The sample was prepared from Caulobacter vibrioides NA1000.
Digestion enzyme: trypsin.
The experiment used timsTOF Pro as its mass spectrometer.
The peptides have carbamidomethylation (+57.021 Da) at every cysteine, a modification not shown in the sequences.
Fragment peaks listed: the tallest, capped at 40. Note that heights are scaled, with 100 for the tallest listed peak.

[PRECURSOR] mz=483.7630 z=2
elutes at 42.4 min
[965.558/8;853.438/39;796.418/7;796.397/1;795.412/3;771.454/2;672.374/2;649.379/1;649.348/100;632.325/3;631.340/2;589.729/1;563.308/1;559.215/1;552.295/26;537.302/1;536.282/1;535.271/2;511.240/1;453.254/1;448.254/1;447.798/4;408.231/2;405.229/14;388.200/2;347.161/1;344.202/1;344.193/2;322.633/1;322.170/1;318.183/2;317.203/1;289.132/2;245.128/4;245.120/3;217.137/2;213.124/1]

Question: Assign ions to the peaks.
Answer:
y5	649.348
y7	853.438
y4	552.295
y3	405.229
y6	796.418
int(FP)	245.128
y5-NH3	632.325
y3-NH3	388.200
y4-NH3	535.271
b3	318.183
y2-NH3	289.132

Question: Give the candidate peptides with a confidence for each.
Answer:
1) IGFPFVMR - 99%

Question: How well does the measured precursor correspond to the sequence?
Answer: Error in ppm: -4.4 (calculated m/z 483.7651).

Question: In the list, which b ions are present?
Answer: b3.

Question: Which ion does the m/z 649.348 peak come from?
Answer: The m/z 649.348 peak is y5, meaning the last 5 residues (PFVMR), charge 1+.